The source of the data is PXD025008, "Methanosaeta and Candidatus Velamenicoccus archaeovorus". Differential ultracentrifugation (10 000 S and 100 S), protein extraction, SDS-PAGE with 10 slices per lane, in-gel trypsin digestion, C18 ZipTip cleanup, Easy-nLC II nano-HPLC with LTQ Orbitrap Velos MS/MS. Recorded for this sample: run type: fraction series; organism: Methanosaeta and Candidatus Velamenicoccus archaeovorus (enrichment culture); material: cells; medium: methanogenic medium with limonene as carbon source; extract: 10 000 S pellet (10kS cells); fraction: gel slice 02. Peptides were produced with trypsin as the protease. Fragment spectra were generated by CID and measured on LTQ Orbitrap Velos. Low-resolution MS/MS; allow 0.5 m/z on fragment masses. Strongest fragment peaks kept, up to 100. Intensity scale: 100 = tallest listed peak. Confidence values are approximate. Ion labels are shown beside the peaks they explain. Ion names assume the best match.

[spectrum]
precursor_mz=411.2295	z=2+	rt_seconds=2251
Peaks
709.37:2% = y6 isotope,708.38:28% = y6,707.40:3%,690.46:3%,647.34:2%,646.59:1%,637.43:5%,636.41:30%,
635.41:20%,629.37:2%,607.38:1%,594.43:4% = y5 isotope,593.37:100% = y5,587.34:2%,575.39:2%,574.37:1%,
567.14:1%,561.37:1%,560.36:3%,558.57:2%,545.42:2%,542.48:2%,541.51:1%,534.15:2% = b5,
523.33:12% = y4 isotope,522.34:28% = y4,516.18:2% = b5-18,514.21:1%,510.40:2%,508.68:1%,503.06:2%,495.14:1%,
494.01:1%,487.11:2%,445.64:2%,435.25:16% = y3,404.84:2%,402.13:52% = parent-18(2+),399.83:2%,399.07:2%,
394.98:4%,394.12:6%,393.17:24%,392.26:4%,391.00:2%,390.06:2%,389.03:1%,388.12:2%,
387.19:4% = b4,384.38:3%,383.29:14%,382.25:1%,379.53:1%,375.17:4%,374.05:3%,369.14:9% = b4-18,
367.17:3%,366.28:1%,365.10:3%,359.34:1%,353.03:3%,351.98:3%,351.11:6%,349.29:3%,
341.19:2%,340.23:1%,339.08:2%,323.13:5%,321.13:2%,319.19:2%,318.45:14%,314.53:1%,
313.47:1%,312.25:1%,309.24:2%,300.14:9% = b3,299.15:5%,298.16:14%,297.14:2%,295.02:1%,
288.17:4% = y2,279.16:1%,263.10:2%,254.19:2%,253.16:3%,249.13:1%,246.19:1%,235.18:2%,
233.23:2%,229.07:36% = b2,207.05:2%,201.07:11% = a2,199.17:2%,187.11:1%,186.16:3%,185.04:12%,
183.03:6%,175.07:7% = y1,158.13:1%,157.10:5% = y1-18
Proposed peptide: IDASFIR
Certainty: very strong, 99%
Molecular formula: C37H60N10O11
Share of listed intensity explained: 53%
Backbone bonds with an ion: 6 of 6
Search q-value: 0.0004
Neutral mass: 820.444 Da